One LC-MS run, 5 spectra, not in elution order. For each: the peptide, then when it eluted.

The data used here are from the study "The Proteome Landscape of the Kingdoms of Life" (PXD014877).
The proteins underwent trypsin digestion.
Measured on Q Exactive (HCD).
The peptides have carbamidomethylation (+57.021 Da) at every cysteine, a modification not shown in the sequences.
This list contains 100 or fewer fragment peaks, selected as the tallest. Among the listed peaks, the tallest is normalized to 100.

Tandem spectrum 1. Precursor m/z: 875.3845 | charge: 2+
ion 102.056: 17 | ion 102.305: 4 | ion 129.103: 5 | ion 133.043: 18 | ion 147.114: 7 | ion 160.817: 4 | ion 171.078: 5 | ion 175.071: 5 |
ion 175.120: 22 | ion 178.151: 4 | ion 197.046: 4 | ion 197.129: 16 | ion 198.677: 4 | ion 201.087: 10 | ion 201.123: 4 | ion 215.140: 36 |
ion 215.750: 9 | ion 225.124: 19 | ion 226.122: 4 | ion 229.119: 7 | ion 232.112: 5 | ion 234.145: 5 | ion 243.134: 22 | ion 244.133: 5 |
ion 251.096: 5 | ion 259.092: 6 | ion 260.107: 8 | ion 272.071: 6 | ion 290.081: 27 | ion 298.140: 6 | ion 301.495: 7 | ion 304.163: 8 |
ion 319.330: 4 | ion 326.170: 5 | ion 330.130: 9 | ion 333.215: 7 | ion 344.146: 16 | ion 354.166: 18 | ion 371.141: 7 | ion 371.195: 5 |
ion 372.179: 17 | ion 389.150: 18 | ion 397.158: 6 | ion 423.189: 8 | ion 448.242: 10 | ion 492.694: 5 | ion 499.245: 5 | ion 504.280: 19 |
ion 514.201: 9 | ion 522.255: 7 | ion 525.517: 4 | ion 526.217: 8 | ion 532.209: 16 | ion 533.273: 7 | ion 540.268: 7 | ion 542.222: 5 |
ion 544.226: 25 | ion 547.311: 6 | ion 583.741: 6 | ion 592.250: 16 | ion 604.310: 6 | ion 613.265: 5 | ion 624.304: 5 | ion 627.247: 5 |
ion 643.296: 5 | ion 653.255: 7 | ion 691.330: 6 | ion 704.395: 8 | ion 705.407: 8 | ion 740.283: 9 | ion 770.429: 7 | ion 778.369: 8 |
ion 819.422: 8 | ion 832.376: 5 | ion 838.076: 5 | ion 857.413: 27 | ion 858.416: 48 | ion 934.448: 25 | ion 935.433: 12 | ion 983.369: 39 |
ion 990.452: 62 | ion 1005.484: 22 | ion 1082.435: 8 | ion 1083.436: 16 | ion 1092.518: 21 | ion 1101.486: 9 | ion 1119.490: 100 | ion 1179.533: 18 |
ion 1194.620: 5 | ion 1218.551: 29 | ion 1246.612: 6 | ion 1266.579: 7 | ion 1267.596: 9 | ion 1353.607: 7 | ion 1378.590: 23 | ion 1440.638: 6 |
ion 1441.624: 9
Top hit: ELECVEDPSSASEAAR (almost certain, 99%)
Annotation: y(1) +R at 175.12; y(5) at 533.27; y(6) +A at 604.31; y(7) +S at 691.33; y(8) +S at 778.37; y(10) +DP at 990.45; y(11) +E at 1119.49; y(12) +V at 1218.55; y(13) +C at 1378.59; b(2) +EL at 243.13; b(3) +E at 372.18; b(4) +C at 532.21; y(9)-H2O at 857.41; y(11)-H2O at 1101.49; b(2)-H2O at 225.12; b(3)-H2O at 354.17; b(4)-H2O at 514.20; b(5)-H2O at 613.27; a(1) at 102.06; a(2) at 215.14; internal VED at 344.15; internal ECV-H2O at 371.14; internal ECV at 389.15; C(cam) immonium at 133.04
RT: 68.1 min

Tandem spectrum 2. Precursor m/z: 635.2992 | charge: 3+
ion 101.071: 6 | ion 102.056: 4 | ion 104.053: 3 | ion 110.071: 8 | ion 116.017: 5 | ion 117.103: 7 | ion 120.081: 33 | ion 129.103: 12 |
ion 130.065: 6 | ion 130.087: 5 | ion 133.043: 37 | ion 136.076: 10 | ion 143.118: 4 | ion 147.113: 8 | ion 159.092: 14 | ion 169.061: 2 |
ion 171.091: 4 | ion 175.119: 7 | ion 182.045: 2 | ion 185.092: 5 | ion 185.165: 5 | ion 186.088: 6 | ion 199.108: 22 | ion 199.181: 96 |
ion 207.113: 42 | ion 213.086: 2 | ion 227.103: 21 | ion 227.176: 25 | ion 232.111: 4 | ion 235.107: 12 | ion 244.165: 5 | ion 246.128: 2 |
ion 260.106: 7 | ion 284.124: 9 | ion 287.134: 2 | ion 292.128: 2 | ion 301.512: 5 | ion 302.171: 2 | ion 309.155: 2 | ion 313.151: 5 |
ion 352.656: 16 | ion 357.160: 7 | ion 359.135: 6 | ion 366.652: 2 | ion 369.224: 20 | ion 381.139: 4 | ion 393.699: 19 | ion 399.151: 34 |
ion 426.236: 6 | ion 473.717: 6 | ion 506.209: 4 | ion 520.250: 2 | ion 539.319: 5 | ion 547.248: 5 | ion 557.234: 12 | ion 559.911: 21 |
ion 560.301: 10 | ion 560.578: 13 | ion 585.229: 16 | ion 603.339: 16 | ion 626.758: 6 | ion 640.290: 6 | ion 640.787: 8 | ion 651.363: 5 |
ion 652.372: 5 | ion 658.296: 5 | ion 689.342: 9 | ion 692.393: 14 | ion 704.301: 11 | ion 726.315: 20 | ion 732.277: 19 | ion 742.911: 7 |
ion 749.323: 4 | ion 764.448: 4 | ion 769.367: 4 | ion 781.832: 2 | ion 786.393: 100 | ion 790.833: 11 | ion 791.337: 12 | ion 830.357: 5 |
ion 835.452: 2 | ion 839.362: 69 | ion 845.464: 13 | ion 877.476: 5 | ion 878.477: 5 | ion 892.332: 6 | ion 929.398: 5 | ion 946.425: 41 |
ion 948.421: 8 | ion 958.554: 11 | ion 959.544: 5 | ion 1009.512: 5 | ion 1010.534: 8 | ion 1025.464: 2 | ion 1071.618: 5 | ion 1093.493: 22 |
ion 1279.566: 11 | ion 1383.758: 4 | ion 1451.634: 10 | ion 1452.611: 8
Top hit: IIPEGDWFCPECRPK (almost certain, 99%)
Annotation: y(1) +K at 147.11; y(2) +P at 244.17; y(4) +CR at 560.30; y(5) +E at 689.34; y(6) +P at 786.39; y(6)++ at 393.70; y(7) +C at 946.43; y(7)++ at 473.72; y(8) +F at 1093.49; y(8)++ at 547.25; y(9) +W at 1279.57; y(9)++ at 640.29; y(11) +GD at 1451.63; y(11)++ at 726.32; y(12)++ +E at 790.83; y(13)++ +P at 839.36; y(13)+++ at 559.91; b(2) +II at 227.18; y(1)-H2O at 129.10; y(1)-NH3 at 130.09; y(6)-NH3 at 769.37; y(7)-NH3 at 929.40; y(12)-H2O++ at 781.83; y(13)-H2O++ at 830.36; a(2) at 199.18; internal PE-CO at 199.11; internal PE at 227.10; internal PEG at 284.12; internal GDW at 359.14; internal PEGD at 399.15; internal PEGDW at 585.23; E immonium at 102.06; F immonium at 120.08; C(cam) immonium at 133.04; W immonium at 159.09; y(9)++ isotope at 640.79; y(12)++ isotope at 791.34
Probably co-isolated: SFGQTPSQLLIEPHPPR/3 at m/z 635.34, with y(1) at 175.12; b(2) at 235.11; b(3) at 292.13; y(3) at 369.22; y(5) at 603.34; y(7) at 845.46; y(8) at 958.55
RT: 122.7 min

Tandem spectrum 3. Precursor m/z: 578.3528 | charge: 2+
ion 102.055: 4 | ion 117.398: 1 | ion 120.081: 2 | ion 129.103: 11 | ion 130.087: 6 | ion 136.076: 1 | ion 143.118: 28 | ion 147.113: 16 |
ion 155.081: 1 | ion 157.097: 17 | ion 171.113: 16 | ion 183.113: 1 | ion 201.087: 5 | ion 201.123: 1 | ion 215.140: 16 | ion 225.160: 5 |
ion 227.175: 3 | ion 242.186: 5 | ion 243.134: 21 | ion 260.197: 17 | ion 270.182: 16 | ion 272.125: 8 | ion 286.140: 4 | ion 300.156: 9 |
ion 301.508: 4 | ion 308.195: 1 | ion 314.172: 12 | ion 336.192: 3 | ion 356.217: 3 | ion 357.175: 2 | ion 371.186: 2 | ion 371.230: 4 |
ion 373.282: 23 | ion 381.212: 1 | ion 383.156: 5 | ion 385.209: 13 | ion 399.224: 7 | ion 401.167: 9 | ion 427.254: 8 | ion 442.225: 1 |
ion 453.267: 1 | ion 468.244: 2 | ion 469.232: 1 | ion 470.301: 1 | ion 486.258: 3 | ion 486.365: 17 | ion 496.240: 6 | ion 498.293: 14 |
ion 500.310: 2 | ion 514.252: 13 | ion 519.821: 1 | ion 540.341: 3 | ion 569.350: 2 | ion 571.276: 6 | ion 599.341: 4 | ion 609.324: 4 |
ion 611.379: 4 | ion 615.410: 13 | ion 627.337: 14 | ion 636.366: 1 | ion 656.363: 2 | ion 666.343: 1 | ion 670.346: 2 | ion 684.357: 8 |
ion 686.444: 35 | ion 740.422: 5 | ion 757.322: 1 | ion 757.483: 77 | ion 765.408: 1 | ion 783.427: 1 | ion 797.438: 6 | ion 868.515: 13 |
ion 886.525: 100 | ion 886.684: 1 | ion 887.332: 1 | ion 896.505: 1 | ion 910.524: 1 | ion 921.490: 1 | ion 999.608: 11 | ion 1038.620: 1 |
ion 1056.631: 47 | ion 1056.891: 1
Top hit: VGIEAAEILLK (almost certain, 99%)
Annotation: y(1) +K at 147.11; y(2) +L at 260.20; y(3) +L at 373.28; y(4) +I at 486.37; y(5) +E at 615.41; y(6) +A at 686.44; y(7) +A at 757.48; y(8) +E at 886.53; y(9) +I at 999.61; y(9)++ at 500.31; y(10) +G at 1056.63; b(2) +VG at 157.10; b(3) +I at 270.18; b(4) +E at 399.22; b(7) +AAE at 670.35; b(8) +I at 783.43; b(9) +L at 896.51; y(1)-NH3 at 130.09; y(8)-H2O at 868.52; y(10)-H2O at 1038.62; b(4)-H2O at 381.21; b(8)-H2O at 765.41; a(2) at 129.10; a(3) at 242.19; a(4) at 371.23; precursor-H2O++ at 569.35; internal GI-CO at 143.12; internal GI at 171.11; internal EA at 201.09; internal IE-CO at 215.14; internal IL at 227.18; internal IE at 243.13; internal EAA at 272.13; internal GIE at 300.16; internal IEA at 314.17; internal EIL at 356.22; internal IEAA at 385.21; internal EAAE at 401.17; internal AEIL at 427.25; E immonium at 102.06
RT: 157.5 min

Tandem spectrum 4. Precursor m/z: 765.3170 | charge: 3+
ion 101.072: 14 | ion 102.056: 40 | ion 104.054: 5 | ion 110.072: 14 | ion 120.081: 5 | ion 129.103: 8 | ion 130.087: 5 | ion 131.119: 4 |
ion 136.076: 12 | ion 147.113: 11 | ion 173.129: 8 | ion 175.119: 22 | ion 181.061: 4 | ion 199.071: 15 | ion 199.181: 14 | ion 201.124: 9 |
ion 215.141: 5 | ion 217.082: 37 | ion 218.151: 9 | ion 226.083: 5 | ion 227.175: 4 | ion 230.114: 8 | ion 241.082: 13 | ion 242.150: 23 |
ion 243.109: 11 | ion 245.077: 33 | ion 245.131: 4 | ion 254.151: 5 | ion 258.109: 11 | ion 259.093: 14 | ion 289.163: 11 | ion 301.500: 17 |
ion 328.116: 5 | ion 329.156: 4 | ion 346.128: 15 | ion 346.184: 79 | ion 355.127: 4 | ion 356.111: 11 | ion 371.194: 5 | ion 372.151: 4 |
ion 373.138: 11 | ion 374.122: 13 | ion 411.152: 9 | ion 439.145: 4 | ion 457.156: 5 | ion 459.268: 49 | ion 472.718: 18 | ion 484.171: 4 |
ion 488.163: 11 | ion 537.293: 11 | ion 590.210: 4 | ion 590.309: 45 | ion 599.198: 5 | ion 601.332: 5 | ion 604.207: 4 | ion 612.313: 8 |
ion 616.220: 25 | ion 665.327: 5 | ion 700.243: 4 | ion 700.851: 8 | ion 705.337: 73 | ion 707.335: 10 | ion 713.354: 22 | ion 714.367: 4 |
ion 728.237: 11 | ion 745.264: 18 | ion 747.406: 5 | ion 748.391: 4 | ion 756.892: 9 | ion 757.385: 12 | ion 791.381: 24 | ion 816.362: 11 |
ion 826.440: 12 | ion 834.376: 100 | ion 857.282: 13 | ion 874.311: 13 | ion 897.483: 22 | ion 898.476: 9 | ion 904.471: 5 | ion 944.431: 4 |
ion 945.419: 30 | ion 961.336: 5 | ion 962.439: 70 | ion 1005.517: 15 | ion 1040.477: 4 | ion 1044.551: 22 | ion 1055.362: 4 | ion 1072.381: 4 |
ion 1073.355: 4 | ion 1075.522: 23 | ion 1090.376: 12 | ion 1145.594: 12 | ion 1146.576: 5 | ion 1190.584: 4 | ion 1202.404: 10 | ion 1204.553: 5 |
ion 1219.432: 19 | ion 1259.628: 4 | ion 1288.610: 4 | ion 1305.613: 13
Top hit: DEENQEESEELQEDMLGNR (almost certain, 99%)
Annotation: y(1) +R at 175.12; y(2) +N at 289.16; y(3) +G at 346.18; y(4) +L at 459.27; y(5) +M at 590.31; y(6) +D at 705.34; y(7) +E at 834.38; y(8) +Q at 962.44; y(9) +L at 1075.52; y(10) +E at 1204.55; b(2) +DE at 245.08; b(3) +E at 374.12; b(4) +N at 488.16; b(5) +Q at 616.22; b(6) +E at 745.26; b(7) +E at 874.31; b(8) +S at 961.34; b(9) +E at 1090.38; b(10) +E at 1219.43; y(3)-NH3 at 329.16; y(7)-H2O at 816.36; y(8)-H2O at 944.43; y(8)-NH3 at 945.42; y(8)-H2O++ at 472.72; b(3)-H2O at 356.11; b(5)-NH3 at 599.20; b(6)-NH3 at 728.24; b(7)-NH3 at 857.28; b(9)-H2O at 1072.38; b(9)-NH3 at 1073.36; b(10)-NH3 at 1202.40; a(2) at 217.08; a(3) at 346.13; internal QE-CO at 230.11; internal EE-H2O at 241.08; internal LQ at 242.15; internal NQ at 243.11; internal ML at 245.13; internal QE at 258.11; internal EE at 259.09; internal EEN-H2O at 355.13; internal ELQ at 371.19; internal ENQ at 372.15; internal EEN at 373.14; Q immonium at 101.07; E immonium at 102.06; M immonium at 104.05
RT: 104.6 min

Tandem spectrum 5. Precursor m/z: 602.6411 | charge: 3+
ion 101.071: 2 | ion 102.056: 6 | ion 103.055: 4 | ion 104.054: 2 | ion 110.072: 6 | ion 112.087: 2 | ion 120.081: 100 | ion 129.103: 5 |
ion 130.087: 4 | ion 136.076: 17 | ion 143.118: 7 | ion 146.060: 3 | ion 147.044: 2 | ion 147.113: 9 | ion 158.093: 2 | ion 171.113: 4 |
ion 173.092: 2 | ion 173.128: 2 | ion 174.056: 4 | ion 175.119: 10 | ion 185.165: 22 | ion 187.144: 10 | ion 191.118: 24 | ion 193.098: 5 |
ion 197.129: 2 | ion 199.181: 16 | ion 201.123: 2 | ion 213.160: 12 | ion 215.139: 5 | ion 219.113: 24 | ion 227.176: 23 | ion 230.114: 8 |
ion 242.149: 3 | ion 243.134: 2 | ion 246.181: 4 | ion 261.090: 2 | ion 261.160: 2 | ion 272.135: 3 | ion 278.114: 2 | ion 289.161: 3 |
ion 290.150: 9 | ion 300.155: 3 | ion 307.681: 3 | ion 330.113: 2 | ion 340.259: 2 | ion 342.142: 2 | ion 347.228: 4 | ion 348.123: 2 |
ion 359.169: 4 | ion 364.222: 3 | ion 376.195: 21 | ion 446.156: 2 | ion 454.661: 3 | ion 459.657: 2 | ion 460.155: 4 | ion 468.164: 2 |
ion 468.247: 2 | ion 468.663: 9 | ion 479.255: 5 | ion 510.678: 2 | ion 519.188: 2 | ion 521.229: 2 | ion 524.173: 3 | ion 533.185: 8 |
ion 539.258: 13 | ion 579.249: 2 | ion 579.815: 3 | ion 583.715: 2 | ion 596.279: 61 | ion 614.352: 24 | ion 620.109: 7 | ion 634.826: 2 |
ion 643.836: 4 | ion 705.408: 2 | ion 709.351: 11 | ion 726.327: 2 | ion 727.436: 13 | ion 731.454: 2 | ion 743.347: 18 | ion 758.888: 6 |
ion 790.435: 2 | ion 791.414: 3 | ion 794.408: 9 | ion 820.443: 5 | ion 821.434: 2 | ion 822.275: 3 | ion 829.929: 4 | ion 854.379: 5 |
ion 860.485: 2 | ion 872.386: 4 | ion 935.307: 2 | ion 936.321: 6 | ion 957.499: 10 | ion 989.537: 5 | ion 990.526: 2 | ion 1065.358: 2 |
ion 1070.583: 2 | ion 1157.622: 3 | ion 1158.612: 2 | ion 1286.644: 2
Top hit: FAAVMESIHDASTVTVK (almost certain, 99%)
Annotation: y(1) +K at 147.11; y(2) +V at 246.18; y(3) +T at 347.23; y(7) at 705.41; y(8) +D at 820.44; y(9) +H at 957.50; y(9)++ at 479.26; y(10) +I at 1070.58; y(11) +S at 1157.62; y(12) +E at 1286.64; y(12)++ at 643.84; y(13)++ +M at 709.35; y(14)++ +V at 758.89; y(15)++ +A at 794.41; y(16)++ +A at 829.93; b(2) +FA at 219.11; b(3) +A at 290.15; y(1)-H2O at 129.10; y(1)-NH3 at 130.09; y(4)-NH3++ at 215.14; y(12)-H2O++ at 634.83; b(3)-H2O at 272.14; a(2) at 191.12; internal AAV at 242.15; internal MES-H2O at 330.11; internal MES at 348.12; E immonium at 102.06; M immonium at 104.05; H immonium at 110.07; F immonium at 120.08
RT: 119.7 min